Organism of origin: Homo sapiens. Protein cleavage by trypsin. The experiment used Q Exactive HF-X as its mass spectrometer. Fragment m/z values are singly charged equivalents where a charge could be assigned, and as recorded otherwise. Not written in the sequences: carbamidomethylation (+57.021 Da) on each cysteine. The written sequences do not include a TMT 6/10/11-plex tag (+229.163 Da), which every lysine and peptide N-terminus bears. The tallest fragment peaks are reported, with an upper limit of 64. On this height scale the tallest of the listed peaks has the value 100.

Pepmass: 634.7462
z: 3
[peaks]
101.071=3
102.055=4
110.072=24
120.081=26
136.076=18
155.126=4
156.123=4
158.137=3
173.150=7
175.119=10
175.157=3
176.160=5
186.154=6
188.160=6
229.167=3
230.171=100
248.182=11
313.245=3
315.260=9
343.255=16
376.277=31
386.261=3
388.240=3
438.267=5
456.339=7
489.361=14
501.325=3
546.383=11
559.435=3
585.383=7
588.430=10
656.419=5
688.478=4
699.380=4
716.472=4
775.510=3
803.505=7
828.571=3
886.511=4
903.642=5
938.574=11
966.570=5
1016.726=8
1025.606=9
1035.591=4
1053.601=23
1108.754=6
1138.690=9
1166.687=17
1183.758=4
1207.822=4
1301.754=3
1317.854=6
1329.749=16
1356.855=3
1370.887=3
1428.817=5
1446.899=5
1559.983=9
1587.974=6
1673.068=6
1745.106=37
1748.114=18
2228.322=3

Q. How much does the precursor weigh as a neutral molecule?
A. (m/z − 1.00728) × 3 = 1901.217 Da.

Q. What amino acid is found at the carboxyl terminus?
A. Lysine, symbol K.

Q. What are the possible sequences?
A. LLEATELKGIK - 0.99

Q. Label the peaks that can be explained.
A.
376.277: y1
489.361: y2
546.383: y3
903.642: y4
1016.726: y5
1317.854: y8
1446.899: y9
1559.983: y10
343.255: b1
456.339: b2
585.383: b3
656.419: b4
886.511: b6
1356.855: b8
315.260: a1
102.055: imm. E
230.171: cleaved tag

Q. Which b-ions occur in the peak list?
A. b1, b2, b3, b4, b6 and b8.